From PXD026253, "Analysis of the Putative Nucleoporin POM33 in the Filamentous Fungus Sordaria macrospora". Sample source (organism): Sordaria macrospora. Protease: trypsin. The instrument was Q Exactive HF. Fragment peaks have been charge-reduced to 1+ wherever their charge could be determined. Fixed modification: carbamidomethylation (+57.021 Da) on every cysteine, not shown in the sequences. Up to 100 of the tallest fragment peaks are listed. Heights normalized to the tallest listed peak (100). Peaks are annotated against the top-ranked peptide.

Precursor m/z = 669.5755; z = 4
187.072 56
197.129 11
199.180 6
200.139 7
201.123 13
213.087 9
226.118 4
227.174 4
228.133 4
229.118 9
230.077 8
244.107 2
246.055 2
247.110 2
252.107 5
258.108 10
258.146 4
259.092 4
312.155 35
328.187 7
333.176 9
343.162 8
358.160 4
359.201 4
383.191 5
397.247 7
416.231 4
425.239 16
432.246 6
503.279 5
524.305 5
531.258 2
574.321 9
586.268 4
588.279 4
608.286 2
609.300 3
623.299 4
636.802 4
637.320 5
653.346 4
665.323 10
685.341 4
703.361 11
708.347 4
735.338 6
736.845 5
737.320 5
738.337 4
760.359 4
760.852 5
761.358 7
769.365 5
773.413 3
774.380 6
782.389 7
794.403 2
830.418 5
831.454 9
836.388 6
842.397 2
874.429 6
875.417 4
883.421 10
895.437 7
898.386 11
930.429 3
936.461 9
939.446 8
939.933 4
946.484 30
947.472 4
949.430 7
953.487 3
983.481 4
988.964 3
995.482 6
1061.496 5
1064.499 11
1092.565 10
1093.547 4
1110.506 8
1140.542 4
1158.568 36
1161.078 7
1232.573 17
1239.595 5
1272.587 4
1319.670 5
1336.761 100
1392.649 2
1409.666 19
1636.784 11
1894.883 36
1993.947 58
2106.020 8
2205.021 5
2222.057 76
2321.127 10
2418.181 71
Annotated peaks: {"333.176": "y3 +GEK", "432.246": "y4 +V", "503.279": "y5 +A", "574.321": "y6 +A", "703.361": "y7 +E", "831.454": "y8 +K", "416.231": "y8++", "946.484": "y9 +D", "531.258": "y10++ +N[Deamidated]", "1158.568": "y11 +P", "636.802": "y12++ +N", "1409.666": "y13 +H", "769.365": "y14++ +Q", "1636.784": "y15 +V", "883.421": "y16++ +E", "1894.883": "y17 +E", "1993.947": "y18 +V", "665.323": "y18+++", "2222.057": "y20 +DI", "2321.127": "y21 +V", "1161.078": "y21++", "774.380": "y21+++", "2418.181": "y22 +P", "830.418": "y23+++ +A", "187.072": "b2 +DA", "258.108": "b3 +A", "258.146": "y2-H2O", "1140.542": "y11-H2O", "1392.649": "y13-NH3", "760.359": "y14-H2O++", "760.852": "y14-NH3++", "988.964": "y18-NH3++", "2205.021": "y20-NH3", "197.129": "int(PV)", "200.139": "int(VQ-CO)", "201.123": "int(DI-CO)", "213.087": "int(PN[Deamidated])", "228.133": "int(VQ)", "229.118": "int(DI)", "259.092": "int(EE)", "312.155": "int(PVD)", "328.187": "int(VDI)", "358.160": "int(VEE)", "383.191": "int(APVD)", "425.239": "int(PVDI)", "524.305": "int(PVDIV)", "653.346": "int(PVDIVE)", "761.358": "y14-NH3++ isotope"}
What it could be:
  DAAPVDIVEEVQHNPN[Deamidated]DKEAAVGEK: 0.99
Chemical formula: C113H179N31O44
Precursor mass error: +0.3 ppm
Matched intensity: 64%
Bonds covered: 20 of 24
Source protein: Siderophore iron transporter (SMACR_06384, A0A8S8ZNW5)
Position in protein: 11-35
Organism: Sordaria macrospora
Precursor neutral mass: 2674.273 Da
Order not shown by the fragments: D1-A2, D6-I7, G23-K25